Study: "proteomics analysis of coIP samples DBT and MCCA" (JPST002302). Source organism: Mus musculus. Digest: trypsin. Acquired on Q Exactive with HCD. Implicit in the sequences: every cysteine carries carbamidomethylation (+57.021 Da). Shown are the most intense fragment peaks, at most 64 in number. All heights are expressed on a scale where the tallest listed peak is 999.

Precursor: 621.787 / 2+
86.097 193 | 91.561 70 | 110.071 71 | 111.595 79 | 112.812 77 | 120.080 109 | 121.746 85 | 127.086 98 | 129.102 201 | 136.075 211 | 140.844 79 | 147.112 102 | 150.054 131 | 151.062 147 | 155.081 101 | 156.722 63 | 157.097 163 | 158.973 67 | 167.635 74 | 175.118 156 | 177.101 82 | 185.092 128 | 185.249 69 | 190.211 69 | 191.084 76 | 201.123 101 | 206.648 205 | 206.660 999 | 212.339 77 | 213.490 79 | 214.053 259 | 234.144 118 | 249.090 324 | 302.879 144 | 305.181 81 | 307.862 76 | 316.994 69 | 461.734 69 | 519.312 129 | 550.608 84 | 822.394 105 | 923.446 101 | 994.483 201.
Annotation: y1 147.112, y2 234.144, y3 305.181, y5 519.312, y8 822.394, y9 923.446, y10 994.483, b2 249.090, y1-H2O 129.102, b2-CH4SO 185.092, L/I immonium 86.097
Top hit: TM[+15.9949]ATMGDTLASK
Assignment confidence: 99%
Modified residues: oxidation on M2; Molecular formula: C49H87N13O20S2; Bonds covered: 7 of 11; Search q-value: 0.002; Organism: Mus musculus; Observed mass: 1241.559 Da